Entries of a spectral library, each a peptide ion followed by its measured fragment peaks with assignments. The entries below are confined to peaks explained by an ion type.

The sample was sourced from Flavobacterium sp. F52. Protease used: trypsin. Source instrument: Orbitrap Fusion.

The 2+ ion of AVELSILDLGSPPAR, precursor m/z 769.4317
300.156,0.36 <b3>
343.207,0.05 <y3>
413.240,0.12 <b4>
440.261,0.43 <y4>
472.275,0.04 <a5>
482.260,0.48 <b5-18>
500.269,0.22 <b5>
527.293,0.08 <y5>
566.300,0.05 <y6-18>
584.311,0.77 <y6>
595.341,0.23 <b6-18>
613.358,0.10 <b6>
675.373,0.07 <y13-18^2+>
684.379,0.05 <y13^2+>
697.397,0.47 <y7>
726.433,0.10 <b7>
760.424,0.07 <p-18^2+>
760.927,0.11 <p-17^2+>
812.429,0.57 <y8>
841.470,0.12 <b8>
925.507,1.00 <y9>
1038.598,0.20 <y10>
1125.624,0.14 <y11>
Conf.: confident

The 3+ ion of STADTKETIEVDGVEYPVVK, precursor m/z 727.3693
408.690,0.08 <b8-18^2+>
442.301,0.47 <y4>
460.241,0.09 <TKET internal>
474.232,0.10 <b9^2+>
503.265,0.08 <y9^2+>
529.754,0.18 <b10-18^2+>
538.756,0.54 <b10^2+>
552.802,0.09 <y10^2+>
605.362,0.61 <y5>
674.313,0.18 <b13^2+>
733.337,0.10 <b7>
734.406,1.00 <y6>
833.476,0.19 <y7>
834.379,0.39 <b8>
890.500,0.73 <y8>
929.461,0.13 <b9-18>
947.467,0.24 <b9>
987.508,0.14 <y9-18>
996.508,0.33 <y18^2+>
1005.522,0.82 <y9>
1076.506,0.41 <b10>
Conf.: confident